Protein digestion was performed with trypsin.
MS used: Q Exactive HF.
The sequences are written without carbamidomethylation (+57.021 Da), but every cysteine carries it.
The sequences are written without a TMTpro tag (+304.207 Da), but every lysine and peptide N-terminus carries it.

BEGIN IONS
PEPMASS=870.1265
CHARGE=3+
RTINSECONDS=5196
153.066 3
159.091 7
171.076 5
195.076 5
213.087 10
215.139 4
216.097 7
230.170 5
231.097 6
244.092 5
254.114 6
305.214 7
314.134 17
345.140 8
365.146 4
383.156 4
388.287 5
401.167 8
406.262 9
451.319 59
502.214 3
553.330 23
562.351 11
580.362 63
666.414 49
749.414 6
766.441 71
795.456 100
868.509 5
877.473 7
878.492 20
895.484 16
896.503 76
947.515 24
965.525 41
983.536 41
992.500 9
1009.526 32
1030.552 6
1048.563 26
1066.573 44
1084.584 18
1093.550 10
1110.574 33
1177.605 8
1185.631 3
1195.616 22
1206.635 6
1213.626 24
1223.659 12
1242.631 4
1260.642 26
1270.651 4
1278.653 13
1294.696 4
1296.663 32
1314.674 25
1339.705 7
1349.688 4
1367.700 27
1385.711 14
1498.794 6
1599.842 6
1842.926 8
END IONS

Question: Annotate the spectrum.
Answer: y1 at 451.32, y2 at 580.36, y3 at 766.44, y4 at 895.48, y5 at 1009.53, y6 at 1110.57, y7 at 1223.66, y8 at 1294.70, b1 at 406.26, b2 at 553.33, b3 at 666.41, b4 at 795.46, b5 at 896.50, b6 at 983.54, b7 at 1084.58, b8 at 1213.63, b9 at 1314.67, b10 at 1385.71, b11 at 1498.79, b12 at 1599.84, b14 at 1842.93, y2-H2O at 562.35, y3-NH3 at 749.41, y4-H2O at 877.47, y5-NH3 at 992.50, y6-NH3 at 1093.55, y7-NH3 at 1206.64, b5-H2O at 878.49, b6-H2O at 965.53, b7-H2O at 1066.57, b8-H2O at 1195.62, b9-H2O at 1296.66, b10-H2O at 1367.70, a5 at 868.51, a8 at 1185.63, internal-ET-H2O at 213.09, internal-LT at 215.14, internal-TN at 216.10, internal-ET at 231.10, internal-NE at 244.09, internal-TNE at 345.14, Imm-W at 159.09, whole tag at 305.21

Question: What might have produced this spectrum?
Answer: TFLETSTETALTNEWEK
Confidence in the match: 99%
Other candidates: none close